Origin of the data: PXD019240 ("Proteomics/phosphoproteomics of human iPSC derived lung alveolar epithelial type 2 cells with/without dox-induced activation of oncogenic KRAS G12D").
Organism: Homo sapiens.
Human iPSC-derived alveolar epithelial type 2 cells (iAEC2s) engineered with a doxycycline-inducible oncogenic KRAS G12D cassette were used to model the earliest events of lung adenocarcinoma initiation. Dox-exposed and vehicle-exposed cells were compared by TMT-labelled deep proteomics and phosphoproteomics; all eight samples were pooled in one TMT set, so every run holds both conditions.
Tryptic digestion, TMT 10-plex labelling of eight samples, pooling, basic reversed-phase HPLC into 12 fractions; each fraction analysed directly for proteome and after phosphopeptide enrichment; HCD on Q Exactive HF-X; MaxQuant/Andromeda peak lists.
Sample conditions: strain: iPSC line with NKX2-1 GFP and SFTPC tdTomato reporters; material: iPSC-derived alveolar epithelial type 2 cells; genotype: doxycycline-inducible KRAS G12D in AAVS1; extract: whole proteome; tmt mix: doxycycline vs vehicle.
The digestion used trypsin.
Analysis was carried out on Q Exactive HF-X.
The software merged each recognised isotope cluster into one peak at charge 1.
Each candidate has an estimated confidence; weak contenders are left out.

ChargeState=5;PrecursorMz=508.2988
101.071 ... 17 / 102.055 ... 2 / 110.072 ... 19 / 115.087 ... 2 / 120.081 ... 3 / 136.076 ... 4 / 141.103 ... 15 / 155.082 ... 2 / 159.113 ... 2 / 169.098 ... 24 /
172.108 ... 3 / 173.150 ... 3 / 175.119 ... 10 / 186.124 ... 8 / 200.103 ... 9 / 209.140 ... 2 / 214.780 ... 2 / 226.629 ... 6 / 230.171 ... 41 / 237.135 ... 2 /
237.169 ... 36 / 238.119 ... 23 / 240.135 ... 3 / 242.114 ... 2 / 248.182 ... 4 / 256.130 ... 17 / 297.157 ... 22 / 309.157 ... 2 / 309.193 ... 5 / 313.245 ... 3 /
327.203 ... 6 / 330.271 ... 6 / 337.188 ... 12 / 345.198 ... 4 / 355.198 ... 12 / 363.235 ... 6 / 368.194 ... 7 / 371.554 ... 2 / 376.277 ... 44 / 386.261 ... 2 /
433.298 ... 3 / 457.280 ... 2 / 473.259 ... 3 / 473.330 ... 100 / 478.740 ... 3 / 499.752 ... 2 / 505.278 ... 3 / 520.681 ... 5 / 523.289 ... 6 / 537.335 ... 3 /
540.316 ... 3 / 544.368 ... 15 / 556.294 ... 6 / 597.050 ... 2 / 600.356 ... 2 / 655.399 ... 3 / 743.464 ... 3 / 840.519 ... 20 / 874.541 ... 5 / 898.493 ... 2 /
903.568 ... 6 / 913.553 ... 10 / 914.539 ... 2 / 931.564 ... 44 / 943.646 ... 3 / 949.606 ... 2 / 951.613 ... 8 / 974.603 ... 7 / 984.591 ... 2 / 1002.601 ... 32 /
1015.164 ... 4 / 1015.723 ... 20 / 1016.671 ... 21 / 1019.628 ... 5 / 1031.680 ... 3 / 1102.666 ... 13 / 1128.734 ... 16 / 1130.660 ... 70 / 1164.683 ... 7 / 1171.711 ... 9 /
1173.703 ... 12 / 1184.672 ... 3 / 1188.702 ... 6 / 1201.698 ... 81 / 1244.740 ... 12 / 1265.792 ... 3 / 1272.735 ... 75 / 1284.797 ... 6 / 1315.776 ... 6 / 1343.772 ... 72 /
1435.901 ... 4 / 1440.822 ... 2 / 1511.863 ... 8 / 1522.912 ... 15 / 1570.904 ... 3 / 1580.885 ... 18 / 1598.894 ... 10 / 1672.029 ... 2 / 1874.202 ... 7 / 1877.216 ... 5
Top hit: (+229.16)-DQTK(+229.16)AQAAAPASVPAQAPK(+229.16), 0.99
Modifications: a TMT 6/10/11-plex tag on the N-terminus, a TMT 6/10/11-plex tag on K4 and a TMT 6/10/11-plex tag on K19; Molecular formula: C103[13C]12H192N27[15N]3O33; Bonds covered: 17 of 18; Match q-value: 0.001; Protein: Large ribosomal subunit protein eL29 (RPL29, P47914); Location: 131-149; Species: Homo sapiens; Observed mass: 2536.458 Da; Residues the ladder does not order: A15-Q16
Assigned peaks:
473.33	y2
1201.70	b7
1272.74	b8
1343.77	b9
1130.66	b6
376.28	y1
931.56	b4
230.17	intact tag
237.17	y2^2
1002.60	b5
169.10	internal AP
238.12	internal PAS-18
297.16	internal PAQ
840.52	y6
1580.89	b12-18
256.13	internal PAS
101.07	imm. Q
544.37	y3
141.10	internal AP-28
1102.67	a6
1244.74	a8
355.20	internal PASV
1173.70	a7
1598.89	b12
913.55	b4-18
200.10	internal AQ
1511.86	b11
974.60	a5
368.19	internal PAQA
1315.78	a9
556.29	b3-18
903.57	a4
523.29	internal PASVPA
345.20	b1
1184.67	b7-17
743.46	y5
473.26	b2
240.14	internal AAP
655.40	y16^3
172.11	internal AQ-28
1570.90	a12
914.54	b4-17
984.59	b5-18
457.28	b4-18^2
1440.82	b10